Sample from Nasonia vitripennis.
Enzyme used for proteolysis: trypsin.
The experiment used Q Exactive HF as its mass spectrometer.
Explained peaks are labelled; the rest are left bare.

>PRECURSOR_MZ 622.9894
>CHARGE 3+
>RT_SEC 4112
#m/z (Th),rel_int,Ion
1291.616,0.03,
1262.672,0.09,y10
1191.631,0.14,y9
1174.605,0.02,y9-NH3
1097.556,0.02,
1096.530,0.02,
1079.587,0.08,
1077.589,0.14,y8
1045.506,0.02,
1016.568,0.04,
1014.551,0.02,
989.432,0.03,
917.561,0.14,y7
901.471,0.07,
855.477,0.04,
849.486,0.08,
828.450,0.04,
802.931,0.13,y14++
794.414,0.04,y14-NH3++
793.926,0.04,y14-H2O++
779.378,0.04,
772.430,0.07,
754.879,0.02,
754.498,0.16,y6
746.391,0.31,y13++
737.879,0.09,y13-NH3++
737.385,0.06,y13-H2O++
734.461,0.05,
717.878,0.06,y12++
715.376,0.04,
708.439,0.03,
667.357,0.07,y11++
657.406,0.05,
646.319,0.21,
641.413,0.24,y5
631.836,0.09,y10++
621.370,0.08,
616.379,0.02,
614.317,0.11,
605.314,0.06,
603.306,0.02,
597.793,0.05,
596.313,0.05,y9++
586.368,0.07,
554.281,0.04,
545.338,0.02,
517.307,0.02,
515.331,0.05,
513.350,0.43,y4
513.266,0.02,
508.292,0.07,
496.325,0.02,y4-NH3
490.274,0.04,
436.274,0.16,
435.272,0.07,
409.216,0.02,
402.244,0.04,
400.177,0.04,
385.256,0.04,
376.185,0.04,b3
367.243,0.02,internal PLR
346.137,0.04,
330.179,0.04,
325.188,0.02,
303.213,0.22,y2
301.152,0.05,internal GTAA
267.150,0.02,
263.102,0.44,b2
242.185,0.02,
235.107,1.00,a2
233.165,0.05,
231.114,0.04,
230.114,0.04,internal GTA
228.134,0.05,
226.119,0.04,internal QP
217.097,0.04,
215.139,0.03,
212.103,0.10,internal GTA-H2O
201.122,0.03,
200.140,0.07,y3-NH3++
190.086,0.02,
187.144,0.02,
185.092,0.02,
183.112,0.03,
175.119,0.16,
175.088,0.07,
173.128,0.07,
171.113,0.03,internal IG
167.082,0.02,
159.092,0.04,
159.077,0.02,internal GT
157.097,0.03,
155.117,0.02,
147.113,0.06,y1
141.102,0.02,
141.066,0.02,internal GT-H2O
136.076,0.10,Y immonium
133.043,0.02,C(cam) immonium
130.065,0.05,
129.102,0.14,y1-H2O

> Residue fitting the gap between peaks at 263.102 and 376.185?
Here the gap is 113.083, a match for leucine or isoleucine (L/I) with its residue mass of 113.084.

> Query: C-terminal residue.
K, lysine.

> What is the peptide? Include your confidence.
DFIGTAANC[+57.0215]YIQPLRK, 99%

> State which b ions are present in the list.
b2 and b3.

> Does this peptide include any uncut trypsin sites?
1, located after R15.